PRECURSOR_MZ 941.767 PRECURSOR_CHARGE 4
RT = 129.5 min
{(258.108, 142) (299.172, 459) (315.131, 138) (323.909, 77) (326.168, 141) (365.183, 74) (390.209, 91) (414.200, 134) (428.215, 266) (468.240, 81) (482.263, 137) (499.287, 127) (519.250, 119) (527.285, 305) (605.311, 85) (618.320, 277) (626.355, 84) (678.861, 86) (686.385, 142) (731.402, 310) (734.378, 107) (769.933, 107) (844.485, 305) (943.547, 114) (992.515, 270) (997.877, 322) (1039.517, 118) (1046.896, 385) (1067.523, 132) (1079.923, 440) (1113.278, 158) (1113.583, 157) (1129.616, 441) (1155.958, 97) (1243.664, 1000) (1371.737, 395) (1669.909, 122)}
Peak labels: 258.108 internal QE, 299.172 b3, 315.131 internal GQE, 390.209 y3, 414.200 internal GQEV, 428.215 b4, 499.287 a5, 519.250 y4, 527.285 b5, 618.320 y5, 626.355 b6, 686.385 y12^2, 731.402 y6, 769.933 y14-NH3^2, 844.485 y7, 943.547 y8, 997.877 y28^3, 1046.896 y29^3, 1079.923 y30^3, 1129.616 y10, 1155.958 y32^3, 1243.664 y11, 1371.737 y12, 1669.909 y15
Peptide: LGQEVVFPGVTRGEQLEAAINALKNGEVLLVENTR [fairly high]
Calculated mass: 3763.0268 Da
Share of listed intensity explained: 80%
Bonds covered: 15 of 34
Protein match: Phosphoglycerate kinase (pgk, A0AAX1K193)
Protein's organism: Streptococcus mutans
Observed mass: 3763.039 Da
Stretches of unproven order: L1-Q3, P8-I20, N21-L23, G26-E27, N33-R35

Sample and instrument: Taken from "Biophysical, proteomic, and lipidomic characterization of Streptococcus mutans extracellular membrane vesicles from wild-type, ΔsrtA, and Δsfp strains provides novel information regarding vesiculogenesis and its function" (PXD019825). Organism: Streptococcus mutans serotype C. Sample details: material: cytoplasmic membrane; medium: Terleckyj defined medium; genotype: sfp deletion. Digestion: trypsin. Data were collected on Q Exactive HF.